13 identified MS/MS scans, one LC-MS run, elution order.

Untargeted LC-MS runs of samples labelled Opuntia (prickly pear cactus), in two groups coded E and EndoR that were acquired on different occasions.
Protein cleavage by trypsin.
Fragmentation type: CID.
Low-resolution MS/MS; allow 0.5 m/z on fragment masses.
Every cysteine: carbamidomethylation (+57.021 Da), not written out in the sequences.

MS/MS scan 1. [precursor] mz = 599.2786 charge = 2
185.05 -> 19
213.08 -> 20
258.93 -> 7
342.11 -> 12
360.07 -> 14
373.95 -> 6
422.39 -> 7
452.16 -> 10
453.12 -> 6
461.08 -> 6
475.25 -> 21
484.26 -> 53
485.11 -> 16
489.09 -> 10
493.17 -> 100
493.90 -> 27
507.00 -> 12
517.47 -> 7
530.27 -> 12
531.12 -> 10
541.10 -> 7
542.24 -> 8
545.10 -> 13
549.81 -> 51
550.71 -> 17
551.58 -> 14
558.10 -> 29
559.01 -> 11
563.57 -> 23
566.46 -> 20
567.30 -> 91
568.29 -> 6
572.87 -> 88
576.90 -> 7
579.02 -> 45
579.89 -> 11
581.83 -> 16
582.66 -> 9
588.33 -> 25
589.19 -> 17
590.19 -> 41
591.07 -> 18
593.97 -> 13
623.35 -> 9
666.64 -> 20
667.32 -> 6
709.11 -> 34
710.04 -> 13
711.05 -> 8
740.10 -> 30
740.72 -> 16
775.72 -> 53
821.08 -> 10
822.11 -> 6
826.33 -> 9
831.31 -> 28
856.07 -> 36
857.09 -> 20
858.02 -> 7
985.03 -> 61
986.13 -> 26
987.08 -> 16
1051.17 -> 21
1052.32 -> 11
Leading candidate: VLEM(+15.99)DSM(+15.99)NVK, 99%
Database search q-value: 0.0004
Fragment matches: [(493.17, "y8²⁺"), (985.03, "y8"), (549.81, "y9²⁺"), (590.19, "prec-H2O²⁺"), (856.07, "y7"), (709.11, "y6"), (986.13, "y8 13C"), (1051.17, "b9"), (213.08, "b2"), (857.09, "y7 13C"), (185.05, "a2"), (360.07, "y3"), (710.04, "y6 13C"), (593.97, "y5"), (342.11, "b3"), (507.00, "y4"), (1052.32, "b9 13C"), (489.09, "b4"), (576.90, "y5-NH3"), (461.08, "a4")]

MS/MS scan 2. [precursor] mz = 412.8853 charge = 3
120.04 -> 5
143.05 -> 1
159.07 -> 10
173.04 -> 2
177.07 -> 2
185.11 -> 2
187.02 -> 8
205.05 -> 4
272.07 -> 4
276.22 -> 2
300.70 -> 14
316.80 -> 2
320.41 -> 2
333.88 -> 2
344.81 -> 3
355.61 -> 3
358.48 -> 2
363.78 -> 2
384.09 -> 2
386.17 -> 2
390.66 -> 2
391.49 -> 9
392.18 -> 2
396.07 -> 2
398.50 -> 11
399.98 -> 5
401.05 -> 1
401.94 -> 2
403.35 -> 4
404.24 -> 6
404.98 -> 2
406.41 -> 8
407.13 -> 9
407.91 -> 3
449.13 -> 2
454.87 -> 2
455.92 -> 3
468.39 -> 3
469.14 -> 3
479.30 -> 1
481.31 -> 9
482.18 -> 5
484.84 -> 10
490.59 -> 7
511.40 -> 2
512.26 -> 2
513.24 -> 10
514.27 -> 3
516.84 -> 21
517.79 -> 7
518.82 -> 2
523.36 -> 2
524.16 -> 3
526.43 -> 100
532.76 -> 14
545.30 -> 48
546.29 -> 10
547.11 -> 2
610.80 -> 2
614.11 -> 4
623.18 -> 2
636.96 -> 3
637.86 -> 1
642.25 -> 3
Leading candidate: FGAM(+15.99)VDSLKPR, 99%
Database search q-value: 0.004
Fragment matches: [(545.30, "y10²⁺"), (516.84, "y9²⁺"), (300.70, "y5²⁺"), (513.24, "y4"), (481.31, "y8²⁺"), (407.13, "prec-H2O³⁺"), (187.02, "b2-H2O"), (272.07, "y2"), (205.05, "b2"), (514.27, "y4 13C")]

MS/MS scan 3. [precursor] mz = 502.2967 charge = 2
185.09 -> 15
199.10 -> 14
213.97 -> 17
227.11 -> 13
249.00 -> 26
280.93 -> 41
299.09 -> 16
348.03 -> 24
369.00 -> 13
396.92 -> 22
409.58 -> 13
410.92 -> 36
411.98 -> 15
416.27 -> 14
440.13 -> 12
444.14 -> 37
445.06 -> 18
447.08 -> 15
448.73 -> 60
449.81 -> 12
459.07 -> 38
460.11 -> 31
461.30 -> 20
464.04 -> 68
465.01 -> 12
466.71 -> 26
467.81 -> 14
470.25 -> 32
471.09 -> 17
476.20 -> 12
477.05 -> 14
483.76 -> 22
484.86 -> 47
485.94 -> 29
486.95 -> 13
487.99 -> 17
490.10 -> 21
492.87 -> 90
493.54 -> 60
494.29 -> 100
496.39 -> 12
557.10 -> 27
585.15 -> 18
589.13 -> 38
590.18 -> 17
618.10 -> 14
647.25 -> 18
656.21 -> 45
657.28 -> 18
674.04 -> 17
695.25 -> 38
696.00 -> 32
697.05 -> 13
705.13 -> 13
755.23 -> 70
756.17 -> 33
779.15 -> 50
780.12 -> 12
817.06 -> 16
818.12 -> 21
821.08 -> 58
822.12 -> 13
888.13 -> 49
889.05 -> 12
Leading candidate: TM(+15.99)VVLSPIK, 90%
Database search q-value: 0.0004
Fragment matches: [(492.87, "prec-H2O²⁺"), (755.23, "y7"), (656.21, "y6"), (444.14, "y4"), (756.17, "y7 13C"), (557.10, "y5"), (249.00, "b2"), (348.03, "b3"), (647.25, "b6"), (657.28, "y6 13C"), (447.08, "b4")]

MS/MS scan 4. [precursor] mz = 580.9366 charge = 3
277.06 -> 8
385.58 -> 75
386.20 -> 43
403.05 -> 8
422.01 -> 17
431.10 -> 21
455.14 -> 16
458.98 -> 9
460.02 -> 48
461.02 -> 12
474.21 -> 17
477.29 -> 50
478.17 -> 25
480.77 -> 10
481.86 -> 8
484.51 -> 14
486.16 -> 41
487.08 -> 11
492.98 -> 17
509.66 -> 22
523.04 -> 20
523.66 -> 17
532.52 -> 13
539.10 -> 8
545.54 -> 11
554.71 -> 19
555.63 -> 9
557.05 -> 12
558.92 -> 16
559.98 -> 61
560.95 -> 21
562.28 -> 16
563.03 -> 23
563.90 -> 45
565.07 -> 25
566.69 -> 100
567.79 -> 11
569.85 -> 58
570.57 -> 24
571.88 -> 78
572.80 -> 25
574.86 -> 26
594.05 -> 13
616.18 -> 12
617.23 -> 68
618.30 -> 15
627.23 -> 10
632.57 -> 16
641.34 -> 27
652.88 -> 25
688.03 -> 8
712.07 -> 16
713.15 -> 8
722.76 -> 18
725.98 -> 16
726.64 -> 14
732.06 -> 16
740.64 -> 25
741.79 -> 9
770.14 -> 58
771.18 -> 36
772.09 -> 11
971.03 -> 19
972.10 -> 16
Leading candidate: LFEDAM(+15.99)TM(+15.99)PGGVGEVR, 99%
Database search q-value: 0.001
Fragment matches: [(385.58, "y8²⁺"), (477.29, "b8-H2O²⁺ or a4"), (486.16, "b8²⁺"), (641.34, "b12²⁺"), (509.66, "y10²⁺"), (616.18, "y6"), (403.05, "y3")]

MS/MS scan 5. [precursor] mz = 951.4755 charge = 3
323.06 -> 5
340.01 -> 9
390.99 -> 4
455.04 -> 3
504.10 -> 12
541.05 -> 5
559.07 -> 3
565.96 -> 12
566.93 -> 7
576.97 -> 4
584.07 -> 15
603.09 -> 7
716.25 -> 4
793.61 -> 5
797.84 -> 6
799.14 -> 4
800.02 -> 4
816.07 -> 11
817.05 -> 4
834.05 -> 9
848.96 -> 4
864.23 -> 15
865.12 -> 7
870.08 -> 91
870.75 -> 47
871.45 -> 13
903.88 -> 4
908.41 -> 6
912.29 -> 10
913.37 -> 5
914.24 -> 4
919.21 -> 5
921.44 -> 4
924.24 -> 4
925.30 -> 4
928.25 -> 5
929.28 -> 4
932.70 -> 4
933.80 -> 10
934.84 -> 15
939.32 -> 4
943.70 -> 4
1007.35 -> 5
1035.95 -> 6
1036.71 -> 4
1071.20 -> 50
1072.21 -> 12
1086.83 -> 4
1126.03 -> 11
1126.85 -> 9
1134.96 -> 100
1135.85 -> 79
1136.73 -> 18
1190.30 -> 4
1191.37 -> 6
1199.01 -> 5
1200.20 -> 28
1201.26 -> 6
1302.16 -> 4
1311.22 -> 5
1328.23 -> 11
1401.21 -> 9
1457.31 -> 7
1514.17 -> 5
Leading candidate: EDPNQPTGTSLQNCQIVSSPDLKPVK, 90%
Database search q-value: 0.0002
Fragment matches: [(1134.96, "b21²⁺ or y21²⁺"), (870.08, "y24³⁺"), (864.23, "y24-H2O³⁺"), (584.07, "b5"), (1126.03, "b21-H2O²⁺ or y21-H2O²⁺"), (912.29, "a9"), (1035.95, "y19²⁺"), (1086.83, "y20²⁺")]

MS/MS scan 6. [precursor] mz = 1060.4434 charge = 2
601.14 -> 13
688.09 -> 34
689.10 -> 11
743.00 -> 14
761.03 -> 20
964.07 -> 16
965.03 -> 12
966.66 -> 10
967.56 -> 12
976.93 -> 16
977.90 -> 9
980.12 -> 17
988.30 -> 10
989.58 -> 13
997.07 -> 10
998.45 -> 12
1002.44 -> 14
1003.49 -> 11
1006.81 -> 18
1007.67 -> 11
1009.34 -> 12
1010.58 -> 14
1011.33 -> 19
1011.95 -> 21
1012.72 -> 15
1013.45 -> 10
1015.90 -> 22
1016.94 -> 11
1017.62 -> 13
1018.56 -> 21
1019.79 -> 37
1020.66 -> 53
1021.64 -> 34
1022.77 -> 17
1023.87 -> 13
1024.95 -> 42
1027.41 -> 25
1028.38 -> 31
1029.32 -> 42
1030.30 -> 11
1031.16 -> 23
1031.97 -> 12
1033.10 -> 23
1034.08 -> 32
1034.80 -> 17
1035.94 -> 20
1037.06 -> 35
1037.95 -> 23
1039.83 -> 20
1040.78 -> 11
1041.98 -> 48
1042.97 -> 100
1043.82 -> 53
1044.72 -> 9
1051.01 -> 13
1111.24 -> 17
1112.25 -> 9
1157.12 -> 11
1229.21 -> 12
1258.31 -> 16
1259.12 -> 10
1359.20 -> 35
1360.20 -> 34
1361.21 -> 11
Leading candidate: ADDGSDTVTFM(+15.99)FESPNQDK, 90%
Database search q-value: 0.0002
Fragment matches: [(1024.95, "y18²⁺"), (1359.20, "y11"), (1360.20, "y11 13C"), (688.09, "y6"), (761.03, "b8"), (1111.24, "y9"), (1258.31, "y10"), (964.07, "y8"), (743.00, "b8-H2O"), (601.14, "y5"), (1009.34, "b10"), (965.03, "y8 13C"), (689.10, "y6 13C"), (1259.12, "y10 13C"), (1112.25, "y9 13C")]

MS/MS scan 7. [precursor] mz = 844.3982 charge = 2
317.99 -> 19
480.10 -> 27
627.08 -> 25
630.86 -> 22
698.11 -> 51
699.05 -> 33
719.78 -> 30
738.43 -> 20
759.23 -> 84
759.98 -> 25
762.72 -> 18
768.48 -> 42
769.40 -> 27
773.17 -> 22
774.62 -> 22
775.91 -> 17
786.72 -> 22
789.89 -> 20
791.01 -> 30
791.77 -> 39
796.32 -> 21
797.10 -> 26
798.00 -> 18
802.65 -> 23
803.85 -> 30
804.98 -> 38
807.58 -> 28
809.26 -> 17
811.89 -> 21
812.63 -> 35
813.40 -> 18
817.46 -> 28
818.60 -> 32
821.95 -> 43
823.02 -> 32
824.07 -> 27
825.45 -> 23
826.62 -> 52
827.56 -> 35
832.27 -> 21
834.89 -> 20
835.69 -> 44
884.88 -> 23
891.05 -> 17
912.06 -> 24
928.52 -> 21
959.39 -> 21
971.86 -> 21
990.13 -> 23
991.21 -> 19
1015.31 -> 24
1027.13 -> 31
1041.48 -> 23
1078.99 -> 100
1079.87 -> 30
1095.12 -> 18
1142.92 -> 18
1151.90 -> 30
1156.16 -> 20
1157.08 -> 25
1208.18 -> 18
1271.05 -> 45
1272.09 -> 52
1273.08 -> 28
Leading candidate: VAFVDEDDVAM(+15.99)YAVK, 99%
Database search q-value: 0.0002
Fragment matches: [(759.23, "y13²⁺"), (698.11, "y6"), (1271.05, "y11"), (1027.13, "y9"), (480.10, "y4"), (797.10, "y7"), (627.08, "y5"), (912.06, "y8"), (990.13, "b9"), (1156.16, "y10"), (317.99, "b3"), (1208.18, "b11"), (775.91, "b7"), (891.05, "b8")]

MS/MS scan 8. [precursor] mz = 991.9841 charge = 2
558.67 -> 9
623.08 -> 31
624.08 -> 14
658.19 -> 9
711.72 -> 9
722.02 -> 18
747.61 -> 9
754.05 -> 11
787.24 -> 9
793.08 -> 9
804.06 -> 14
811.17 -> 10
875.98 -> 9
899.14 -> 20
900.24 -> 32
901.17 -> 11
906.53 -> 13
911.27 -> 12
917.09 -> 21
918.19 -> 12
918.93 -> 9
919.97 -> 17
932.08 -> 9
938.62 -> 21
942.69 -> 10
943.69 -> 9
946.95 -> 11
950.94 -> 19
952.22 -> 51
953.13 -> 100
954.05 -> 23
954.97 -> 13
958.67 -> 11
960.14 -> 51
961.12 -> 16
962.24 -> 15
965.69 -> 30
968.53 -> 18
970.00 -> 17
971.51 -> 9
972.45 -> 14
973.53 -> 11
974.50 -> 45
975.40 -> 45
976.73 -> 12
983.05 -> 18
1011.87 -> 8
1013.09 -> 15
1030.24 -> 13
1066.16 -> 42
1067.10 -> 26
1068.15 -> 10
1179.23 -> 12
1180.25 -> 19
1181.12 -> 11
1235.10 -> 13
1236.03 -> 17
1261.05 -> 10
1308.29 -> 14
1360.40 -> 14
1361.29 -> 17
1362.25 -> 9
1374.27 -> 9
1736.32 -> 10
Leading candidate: IAM(+15.99)ENTQILCAVM(+15.99)LDTK, 90%
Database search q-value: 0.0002
Fragment matches: [(953.13, "y8"), (1066.16, "y9"), (900.24, "y15²⁺ or b8-NH3"), (623.08, "y5"), (1067.10, "y9 13C"), (954.05, "y8 13C"), (917.09, "b8"), (899.14, "b8-H2O"), (722.02, "y6"), (624.08, "y5 13C"), (804.06, "b7"), (1360.40, "b12"), (1030.24, "b9"), (918.19, "b8 13C"), (1179.23, "y10"), (793.08, "y7"), (787.24, "b7-NH3")]

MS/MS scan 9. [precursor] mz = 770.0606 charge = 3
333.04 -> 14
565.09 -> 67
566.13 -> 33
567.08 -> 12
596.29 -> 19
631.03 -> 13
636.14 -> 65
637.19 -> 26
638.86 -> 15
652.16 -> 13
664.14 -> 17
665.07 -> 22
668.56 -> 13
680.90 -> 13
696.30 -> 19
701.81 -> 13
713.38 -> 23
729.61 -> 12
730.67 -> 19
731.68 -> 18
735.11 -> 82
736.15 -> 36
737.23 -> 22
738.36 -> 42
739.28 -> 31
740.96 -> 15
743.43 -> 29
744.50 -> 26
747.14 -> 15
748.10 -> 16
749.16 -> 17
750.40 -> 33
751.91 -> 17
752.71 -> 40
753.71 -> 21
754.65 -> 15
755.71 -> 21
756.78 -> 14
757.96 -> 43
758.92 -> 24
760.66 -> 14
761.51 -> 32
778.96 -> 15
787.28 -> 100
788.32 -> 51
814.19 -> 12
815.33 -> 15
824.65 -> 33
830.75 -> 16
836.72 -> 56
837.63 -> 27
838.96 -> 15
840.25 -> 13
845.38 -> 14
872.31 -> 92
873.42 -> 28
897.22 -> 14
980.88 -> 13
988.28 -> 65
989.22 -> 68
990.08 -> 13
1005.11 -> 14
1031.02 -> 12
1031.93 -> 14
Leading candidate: GFQPSPYEVLGGGANVVAPGYTK, 90%
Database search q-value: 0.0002
Fragment matches: [(787.28, "b16²⁺"), (872.31, "b18²⁺"), (735.11, "y7"), (565.09, "y5"), (988.28, "y20²⁺"), (636.14, "y6"), (836.72, "b17²⁺"), (736.15, "y7 13C"), (566.13, "y5 13C"), (637.19, "y6 13C"), (333.04, "b3"), (652.16, "y14²⁺"), (701.81, "y15²⁺"), (680.90, "b14²⁺"), (1031.02, "b21²⁺")]

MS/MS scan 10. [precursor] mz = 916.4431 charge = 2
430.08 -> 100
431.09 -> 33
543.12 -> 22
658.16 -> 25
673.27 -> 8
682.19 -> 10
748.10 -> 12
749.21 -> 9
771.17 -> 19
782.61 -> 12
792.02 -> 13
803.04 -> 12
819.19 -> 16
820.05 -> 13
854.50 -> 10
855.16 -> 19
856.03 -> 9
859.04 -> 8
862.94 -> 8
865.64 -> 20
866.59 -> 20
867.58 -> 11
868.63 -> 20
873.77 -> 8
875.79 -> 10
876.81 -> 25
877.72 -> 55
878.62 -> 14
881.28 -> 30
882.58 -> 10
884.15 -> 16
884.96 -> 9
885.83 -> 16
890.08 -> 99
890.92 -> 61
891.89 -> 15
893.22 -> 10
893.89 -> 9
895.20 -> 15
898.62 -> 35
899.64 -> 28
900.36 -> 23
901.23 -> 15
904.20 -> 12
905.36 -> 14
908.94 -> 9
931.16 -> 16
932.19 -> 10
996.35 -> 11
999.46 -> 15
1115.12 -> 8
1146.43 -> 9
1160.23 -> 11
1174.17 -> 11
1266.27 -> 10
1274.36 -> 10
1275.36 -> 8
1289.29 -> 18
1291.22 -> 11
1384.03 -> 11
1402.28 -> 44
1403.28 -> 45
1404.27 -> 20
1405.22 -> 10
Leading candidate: VEESLDDLCLDIPSAR, 99%
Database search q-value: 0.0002
Fragment matches: [(430.08, "y4"), (1403.28, "b12 13C"), (1402.28, "b12"), (431.09, "y4 13C"), (658.16, "y6"), (543.12, "y5"), (771.17, "y7"), (1289.29, "b11"), (931.16, "y8"), (1174.17, "b10"), (1274.36, "y11"), (932.19, "y8 13C"), (1275.36, "y11 13C")]

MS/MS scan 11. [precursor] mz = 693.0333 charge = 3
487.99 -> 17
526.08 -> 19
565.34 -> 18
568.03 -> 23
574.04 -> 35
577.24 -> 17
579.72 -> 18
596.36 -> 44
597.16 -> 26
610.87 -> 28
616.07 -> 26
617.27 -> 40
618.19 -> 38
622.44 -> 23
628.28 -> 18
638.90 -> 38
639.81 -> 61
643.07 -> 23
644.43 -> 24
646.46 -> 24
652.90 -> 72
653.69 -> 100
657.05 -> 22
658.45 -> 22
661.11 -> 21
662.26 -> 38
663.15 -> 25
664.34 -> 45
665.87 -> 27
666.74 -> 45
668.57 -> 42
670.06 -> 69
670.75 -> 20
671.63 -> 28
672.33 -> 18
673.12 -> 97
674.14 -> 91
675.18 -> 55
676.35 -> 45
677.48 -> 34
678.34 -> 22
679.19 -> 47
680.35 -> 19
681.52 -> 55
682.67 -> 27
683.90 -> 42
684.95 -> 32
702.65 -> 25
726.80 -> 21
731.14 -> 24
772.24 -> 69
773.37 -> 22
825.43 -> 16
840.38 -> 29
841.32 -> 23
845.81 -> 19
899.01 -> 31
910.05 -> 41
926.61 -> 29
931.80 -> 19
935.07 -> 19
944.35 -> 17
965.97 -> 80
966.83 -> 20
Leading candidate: AVLNPM(+15.99)AAM(+15.99)FGGIVGQEVLK, 90%
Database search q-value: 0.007
Fragment matches: [(653.69, "b13²⁺"), (965.97, "b19²⁺"), (772.24, "y7"), (574.04, "y11²⁺"), (840.38, "y16²⁺"), (773.37, "y7 13C")]

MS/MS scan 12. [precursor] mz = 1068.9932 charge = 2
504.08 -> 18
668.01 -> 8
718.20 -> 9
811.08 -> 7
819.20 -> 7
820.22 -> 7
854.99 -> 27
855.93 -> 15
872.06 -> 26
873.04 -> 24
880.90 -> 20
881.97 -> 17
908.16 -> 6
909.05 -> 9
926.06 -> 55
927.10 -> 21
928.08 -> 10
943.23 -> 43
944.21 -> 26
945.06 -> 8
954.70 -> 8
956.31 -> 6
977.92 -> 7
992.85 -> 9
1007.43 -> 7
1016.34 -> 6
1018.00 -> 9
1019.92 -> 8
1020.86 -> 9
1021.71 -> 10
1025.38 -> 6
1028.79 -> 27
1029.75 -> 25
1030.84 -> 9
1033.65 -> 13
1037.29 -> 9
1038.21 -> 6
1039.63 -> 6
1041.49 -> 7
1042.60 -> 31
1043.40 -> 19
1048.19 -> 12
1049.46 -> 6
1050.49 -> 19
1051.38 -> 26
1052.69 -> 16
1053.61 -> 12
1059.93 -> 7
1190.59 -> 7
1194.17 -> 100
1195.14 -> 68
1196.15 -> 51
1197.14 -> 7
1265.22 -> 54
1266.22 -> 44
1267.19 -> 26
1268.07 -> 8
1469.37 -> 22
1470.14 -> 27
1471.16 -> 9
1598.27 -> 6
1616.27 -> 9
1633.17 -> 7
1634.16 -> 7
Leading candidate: DNFYQGFAPDYTTIDLEK, 99%
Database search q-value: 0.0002
Fragment matches: [(1194.17, "y10"), (1195.14, "y10 13C"), (926.06, "b8-NH3"), (1265.22, "y11"), (1266.22, "y11 13C"), (943.23, "b8"), (854.99, "b7-NH3"), (944.21, "b8 13C"), (872.06, "b7"), (1469.37, "y13"), (927.10, "b8-NH3 13C"), (880.90, "y15²⁺"), (504.08, "y4"), (855.93, "b7-NH3 13C"), (718.20, "y6"), (668.01, "b5"), (1059.93, "prec-H2O²⁺"), (819.20, "y7")]

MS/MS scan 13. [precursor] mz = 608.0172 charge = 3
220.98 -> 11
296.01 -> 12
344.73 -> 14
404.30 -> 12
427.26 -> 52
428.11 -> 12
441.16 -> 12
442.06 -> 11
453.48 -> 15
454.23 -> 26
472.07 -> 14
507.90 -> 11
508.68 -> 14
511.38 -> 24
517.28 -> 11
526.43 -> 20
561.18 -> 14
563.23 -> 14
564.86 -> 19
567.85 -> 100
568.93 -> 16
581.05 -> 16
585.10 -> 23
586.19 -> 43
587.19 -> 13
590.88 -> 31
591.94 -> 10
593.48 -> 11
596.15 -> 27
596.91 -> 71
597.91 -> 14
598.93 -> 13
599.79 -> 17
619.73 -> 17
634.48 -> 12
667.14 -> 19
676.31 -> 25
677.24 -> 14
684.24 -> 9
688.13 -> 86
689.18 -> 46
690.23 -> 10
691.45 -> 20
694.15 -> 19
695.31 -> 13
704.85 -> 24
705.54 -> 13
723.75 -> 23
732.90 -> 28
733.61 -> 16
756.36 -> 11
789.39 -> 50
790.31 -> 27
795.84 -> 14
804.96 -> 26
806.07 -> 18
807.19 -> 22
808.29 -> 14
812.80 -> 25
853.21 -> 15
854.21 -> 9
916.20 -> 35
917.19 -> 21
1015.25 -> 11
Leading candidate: NVNLPGVIVDLPTLTEK, 99%
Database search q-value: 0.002
Fragment matches: [(567.85, "b11²⁺"), (688.13, "y6"), (689.18, "y6 13C"), (916.20, "y8"), (804.96, "y15²⁺"), (807.19, "b8"), (917.19, "y8 13C"), (691.45, "y13²⁺"), (694.15, "b7"), (564.86, "y10²⁺"), (667.14, "b13²⁺"), (453.48, "b9²⁺"), (808.29, "b8 13C"), (472.07, "y4-H2O"), (404.30, "b8²⁺"), (1015.25, "y9")]